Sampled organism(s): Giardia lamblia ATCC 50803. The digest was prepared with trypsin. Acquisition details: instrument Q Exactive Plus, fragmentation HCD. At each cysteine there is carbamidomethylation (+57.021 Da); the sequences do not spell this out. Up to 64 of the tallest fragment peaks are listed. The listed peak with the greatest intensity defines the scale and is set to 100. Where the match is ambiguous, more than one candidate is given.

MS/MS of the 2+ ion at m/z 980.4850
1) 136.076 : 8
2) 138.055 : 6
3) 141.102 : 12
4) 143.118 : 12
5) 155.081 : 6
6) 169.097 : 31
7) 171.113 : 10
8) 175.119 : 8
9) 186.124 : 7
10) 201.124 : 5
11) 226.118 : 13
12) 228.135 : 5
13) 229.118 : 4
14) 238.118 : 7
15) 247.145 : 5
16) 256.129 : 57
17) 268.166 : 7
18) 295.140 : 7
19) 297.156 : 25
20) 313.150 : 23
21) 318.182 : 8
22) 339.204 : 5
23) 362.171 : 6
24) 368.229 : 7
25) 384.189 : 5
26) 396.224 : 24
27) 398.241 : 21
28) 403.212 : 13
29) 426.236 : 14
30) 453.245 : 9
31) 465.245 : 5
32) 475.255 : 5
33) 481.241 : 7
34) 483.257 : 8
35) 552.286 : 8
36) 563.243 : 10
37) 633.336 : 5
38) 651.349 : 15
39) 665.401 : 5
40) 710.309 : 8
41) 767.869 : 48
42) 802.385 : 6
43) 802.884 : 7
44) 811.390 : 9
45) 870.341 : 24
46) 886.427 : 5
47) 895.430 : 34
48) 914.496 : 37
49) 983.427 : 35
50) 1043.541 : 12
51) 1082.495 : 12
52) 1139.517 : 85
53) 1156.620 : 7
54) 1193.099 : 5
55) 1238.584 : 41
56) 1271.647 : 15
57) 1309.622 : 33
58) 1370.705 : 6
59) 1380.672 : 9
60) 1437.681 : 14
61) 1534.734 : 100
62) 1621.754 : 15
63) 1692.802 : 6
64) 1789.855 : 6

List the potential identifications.
GIPASPGAAVGVICFCPMR
Confidence in the match: almost certain, 99%

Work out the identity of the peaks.
  175.119 y1
  403.212 y3
  563.243 y4
  710.309 y5
  870.341 y6
  983.427 y7
  1082.495 y8
  1139.517 y9
  1238.584 y10
  1309.622 y11
  1437.681 y13
  1534.734 y14
  767.869 y14++
  1621.754 y15
  811.390 y15++
  1692.802 y16
  1789.855 y17
  895.430 y17++
  171.113 b2
  268.166 b3
  339.204 b4
  426.236 b5
  651.349 b8
  802.385 y15-H2O++
  886.427 y17-H2O++
  633.336 b8-H2O
  143.118 a2
  398.241 a5
  141.102 internal PA-CO
  155.081 internal PG
  169.097 internal PA
  226.118 internal PGA
  228.135 internal AVG
  238.118 internal PAS-H2O
  256.129 internal PAS
  297.156 internal PGAA
  313.150 internal ASPG
  396.224 internal PGAAV
  453.245 internal PGAAVG
  481.241 internal PASPGA
  802.884 y15-H2O++ iso1